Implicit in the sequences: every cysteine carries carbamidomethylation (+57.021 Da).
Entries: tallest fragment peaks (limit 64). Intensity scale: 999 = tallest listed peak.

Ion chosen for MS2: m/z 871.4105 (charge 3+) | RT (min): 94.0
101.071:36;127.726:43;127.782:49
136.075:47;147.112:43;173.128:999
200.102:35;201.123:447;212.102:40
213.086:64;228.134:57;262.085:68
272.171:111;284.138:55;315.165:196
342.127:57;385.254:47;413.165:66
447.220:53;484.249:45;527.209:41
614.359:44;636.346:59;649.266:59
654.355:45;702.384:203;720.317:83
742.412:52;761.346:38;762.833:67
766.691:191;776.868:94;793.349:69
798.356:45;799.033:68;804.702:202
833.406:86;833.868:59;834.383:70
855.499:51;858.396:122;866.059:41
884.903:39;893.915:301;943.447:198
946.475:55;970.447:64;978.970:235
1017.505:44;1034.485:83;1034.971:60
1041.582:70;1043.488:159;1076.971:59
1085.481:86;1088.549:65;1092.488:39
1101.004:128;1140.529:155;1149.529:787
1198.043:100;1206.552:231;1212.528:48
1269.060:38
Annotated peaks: no assignments
Best match: unknown
Measured neutral mass: 2611.210 Da

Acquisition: Sample origin: Marchantia polymorpha. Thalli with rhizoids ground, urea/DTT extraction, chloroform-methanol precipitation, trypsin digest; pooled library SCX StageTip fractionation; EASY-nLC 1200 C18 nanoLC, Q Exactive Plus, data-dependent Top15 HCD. Sample conditions: run type: fraction series; material: thallus with rhizoids; pooled conditions: Tak-1, Tak-2, Mpfer-1, Mpmri-1; extract: strong cation exchange fractionation; fraction: SCX fraction 5. Enzyme: trypsin. Which instrument and fragmentation? Q Exactive Plus and HCD.